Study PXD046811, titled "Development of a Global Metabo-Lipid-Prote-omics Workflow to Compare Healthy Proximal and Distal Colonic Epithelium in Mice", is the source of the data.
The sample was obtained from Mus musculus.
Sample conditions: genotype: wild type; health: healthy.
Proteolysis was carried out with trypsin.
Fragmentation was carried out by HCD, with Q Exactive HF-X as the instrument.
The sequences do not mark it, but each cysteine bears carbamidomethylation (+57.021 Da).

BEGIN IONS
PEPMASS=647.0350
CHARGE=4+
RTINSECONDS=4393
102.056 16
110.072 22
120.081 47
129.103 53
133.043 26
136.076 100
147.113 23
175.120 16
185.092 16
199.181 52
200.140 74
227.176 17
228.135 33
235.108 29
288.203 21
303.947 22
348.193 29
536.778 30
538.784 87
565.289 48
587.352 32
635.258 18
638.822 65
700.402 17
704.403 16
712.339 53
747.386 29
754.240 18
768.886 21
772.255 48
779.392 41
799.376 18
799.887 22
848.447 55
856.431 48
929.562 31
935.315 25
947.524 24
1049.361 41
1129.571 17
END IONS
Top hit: DMHGDSEYNIM[+15.9949]FGPDICGPGTKK, 90%
PTMs: oxidation on M11
Elemental formula: C109H165N29O38S3
Mass error: +3.0 ppm
Explained intensity: 59%
Bond coverage: 10 of 22
Protein's organism: Mus musculus
Peak labels:
- 102.06: immonium E
- 110.07: immonium H
- 120.08: immonium F
- 129.10: y1-H2O
- 133.04: immonium C(cam)
- 136.08: immonium Y
- 147.11: y1
- 200.14: int. NI-CO
- 228.14: int. NI
- 536.78: y10++
- 565.29: y11++
- 587.35: y6
- 638.82: y12++
- 712.34: y13++
- 747.39: y7
- 754.24: b7-H2O
- 768.89: y14++
- 772.26: b7
- 935.32: b8
- 1049.36: b9
- 1129.57: y11